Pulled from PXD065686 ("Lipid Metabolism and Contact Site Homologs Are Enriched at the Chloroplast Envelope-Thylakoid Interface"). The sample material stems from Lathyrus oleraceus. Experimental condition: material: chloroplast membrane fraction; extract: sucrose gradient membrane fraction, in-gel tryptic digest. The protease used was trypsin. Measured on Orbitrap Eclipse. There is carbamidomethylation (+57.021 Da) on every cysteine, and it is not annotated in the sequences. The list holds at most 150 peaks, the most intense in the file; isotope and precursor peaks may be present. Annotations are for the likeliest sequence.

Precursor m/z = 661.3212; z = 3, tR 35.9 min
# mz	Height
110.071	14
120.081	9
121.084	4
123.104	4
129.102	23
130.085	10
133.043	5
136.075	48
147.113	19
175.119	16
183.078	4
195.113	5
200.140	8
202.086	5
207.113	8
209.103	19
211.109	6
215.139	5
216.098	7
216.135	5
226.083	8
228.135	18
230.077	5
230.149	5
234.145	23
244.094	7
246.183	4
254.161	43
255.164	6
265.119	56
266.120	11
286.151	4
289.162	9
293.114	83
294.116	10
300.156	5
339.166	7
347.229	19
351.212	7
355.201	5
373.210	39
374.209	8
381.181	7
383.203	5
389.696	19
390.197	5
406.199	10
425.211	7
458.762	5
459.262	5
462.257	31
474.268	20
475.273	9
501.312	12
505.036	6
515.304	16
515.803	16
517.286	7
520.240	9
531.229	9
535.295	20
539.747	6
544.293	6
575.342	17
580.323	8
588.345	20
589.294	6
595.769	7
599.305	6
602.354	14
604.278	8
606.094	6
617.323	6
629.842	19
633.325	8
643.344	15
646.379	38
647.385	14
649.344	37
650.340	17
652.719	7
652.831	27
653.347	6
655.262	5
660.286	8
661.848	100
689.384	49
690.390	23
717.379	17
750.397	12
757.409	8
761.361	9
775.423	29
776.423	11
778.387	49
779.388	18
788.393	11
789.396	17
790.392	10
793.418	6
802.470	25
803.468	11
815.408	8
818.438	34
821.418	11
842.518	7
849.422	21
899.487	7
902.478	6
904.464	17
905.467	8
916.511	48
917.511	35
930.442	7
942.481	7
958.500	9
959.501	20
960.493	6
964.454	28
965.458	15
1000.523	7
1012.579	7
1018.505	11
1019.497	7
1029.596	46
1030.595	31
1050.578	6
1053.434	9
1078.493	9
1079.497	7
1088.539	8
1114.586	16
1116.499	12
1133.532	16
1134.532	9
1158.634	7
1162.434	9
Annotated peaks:
- y1-18, 129.102
- y1-17, 130.085
- y1, 147.113
- y2-18, 216.135
- y2, 234.145
- b2, 254.161
- b2 iso1, 255.164
- int(ALD), 300.156
- y3, 347.229
- b3, 351.212
- b7-17(2+), 381.181
- b7(2+), 389.696
- b7(2+) iso1, 390.197
- b8(2+), 425.211
- y4, 462.257
- b5-18, 517.286
- b5, 535.295
- b10(2+), 539.747
- y5, 575.342
- b11(2+), 604.278
- y6, 646.379
- y6 iso1, 647.385
- b6, 649.344
- y7-18, 757.409
- b7-17, 761.361
- y7, 775.423
- y7 iso1, 776.423
- b7, 778.387
- b7 iso1, 779.388
- b8, 849.422
- y8, 904.464
- y8 iso1, 905.467
- b9, 964.454
- b9 iso1, 965.458
- y9, 1018.505
- b10, 1078.493
- b10 iso1, 1079.497
- y10-17, 1116.499
- y10, 1133.532
- y10 iso1, 1134.532
Best hit: RPPPSNEADNEEALDLSK
Confidence: 99%
Calculated mass: 1980.9389 Da
Precursor mass error: +1.5 ppm
Matched intensity: 32%
Observed mass: 1980.942 Da
Residues whose order the peaks leave open: R1-P2, P4-S5